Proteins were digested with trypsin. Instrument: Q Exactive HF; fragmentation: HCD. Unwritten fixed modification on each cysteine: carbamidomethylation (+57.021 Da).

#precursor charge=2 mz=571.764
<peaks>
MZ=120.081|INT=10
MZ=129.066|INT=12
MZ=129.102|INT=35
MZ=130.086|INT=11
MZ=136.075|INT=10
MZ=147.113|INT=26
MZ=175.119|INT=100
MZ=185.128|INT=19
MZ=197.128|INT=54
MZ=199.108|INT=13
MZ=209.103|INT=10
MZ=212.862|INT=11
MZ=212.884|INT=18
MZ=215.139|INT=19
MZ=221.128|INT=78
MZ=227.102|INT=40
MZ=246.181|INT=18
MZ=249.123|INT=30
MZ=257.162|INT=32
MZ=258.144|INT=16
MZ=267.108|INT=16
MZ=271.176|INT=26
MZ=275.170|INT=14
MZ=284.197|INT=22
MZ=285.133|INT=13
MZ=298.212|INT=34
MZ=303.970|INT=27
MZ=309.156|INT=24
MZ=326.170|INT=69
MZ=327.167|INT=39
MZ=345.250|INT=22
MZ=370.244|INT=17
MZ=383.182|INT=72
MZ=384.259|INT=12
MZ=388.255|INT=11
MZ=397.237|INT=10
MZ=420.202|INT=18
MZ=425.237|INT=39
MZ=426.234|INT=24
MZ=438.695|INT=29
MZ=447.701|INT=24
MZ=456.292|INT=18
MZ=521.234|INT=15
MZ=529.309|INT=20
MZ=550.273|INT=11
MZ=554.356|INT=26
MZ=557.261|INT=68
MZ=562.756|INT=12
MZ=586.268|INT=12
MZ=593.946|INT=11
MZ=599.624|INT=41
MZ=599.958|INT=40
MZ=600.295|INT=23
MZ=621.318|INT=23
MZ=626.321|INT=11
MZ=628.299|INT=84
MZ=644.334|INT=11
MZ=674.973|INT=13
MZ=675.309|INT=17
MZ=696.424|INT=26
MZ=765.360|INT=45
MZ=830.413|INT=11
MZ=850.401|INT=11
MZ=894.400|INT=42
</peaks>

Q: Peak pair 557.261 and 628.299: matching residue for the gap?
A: Peak-to-peak difference 71.038; matches alanine (A), residue mass 71.037.

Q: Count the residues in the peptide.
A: Number of residues: 9.

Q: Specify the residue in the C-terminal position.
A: Residue: arginine (R).

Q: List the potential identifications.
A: TFEHAHNMR
Posterior probability: 0.99
Next best: nothing close

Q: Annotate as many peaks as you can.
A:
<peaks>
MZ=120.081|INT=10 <immonium F>
MZ=129.066|INT=12 <?>
MZ=129.102|INT=35 <?>
MZ=130.086|INT=11 <?>
MZ=136.075|INT=10 <?>
MZ=147.113|INT=26 <?>
MZ=175.119|INT=100 <y1>
MZ=185.128|INT=19 <?>
MZ=197.128|INT=54 <?>
MZ=199.108|INT=13 <?>
MZ=209.103|INT=10 <?>
MZ=212.862|INT=11 <?>
MZ=212.884|INT=18 <?>
MZ=215.139|INT=19 <?>
MZ=221.128|INT=78 <a2>
MZ=227.102|INT=40 <?>
MZ=246.181|INT=18 <?>
MZ=249.123|INT=30 <b2>
MZ=257.162|INT=32 <?>
MZ=258.144|INT=16 <?>
MZ=267.108|INT=16 <?>
MZ=271.176|INT=26 <?>
MZ=275.170|INT=14 <?>
MZ=284.197|INT=22 <?>
MZ=285.133|INT=13 <?>
MZ=298.212|INT=34 <?>
MZ=303.970|INT=27 <?>
MZ=309.156|INT=24 <?>
MZ=326.170|INT=69 <?>
MZ=327.167|INT=39 <?>
MZ=345.250|INT=22 <?>
MZ=370.244|INT=17 <?>
MZ=383.182|INT=72 <y6^2>
MZ=384.259|INT=12 <?>
MZ=388.255|INT=11 <?>
MZ=397.237|INT=10 <?>
MZ=420.202|INT=18 <y3>
MZ=425.237|INT=39 <?>
MZ=426.234|INT=24 <?>
MZ=438.695|INT=29 <y7-18^2>
MZ=447.701|INT=24 <y7^2>
MZ=456.292|INT=18 <?>
MZ=521.234|INT=15 <y8^2>
MZ=529.309|INT=20 <?>
MZ=550.273|INT=11 <?>
MZ=554.356|INT=26 <?>
MZ=557.261|INT=68 <y4>
MZ=562.756|INT=12 <p-18^2>
MZ=586.268|INT=12 <?>
MZ=593.946|INT=11 <?>
MZ=599.624|INT=41 <?>
MZ=599.958|INT=40 <?>
MZ=600.295|INT=23 <?>
MZ=621.318|INT=23 <?>
MZ=626.321|INT=11 <?>
MZ=628.299|INT=84 <y5>
MZ=644.334|INT=11 <?>
MZ=674.973|INT=13 <?>
MZ=675.309|INT=17 <?>
MZ=696.424|INT=26 <?>
MZ=765.360|INT=45 <y6>
MZ=830.413|INT=11 <?>
MZ=850.401|INT=11 <?>
MZ=894.400|INT=42 <y7>
</peaks>

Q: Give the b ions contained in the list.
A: b2.

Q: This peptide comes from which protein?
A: Elongation factor 2 (EEF2, P13639), residues 487 to 495.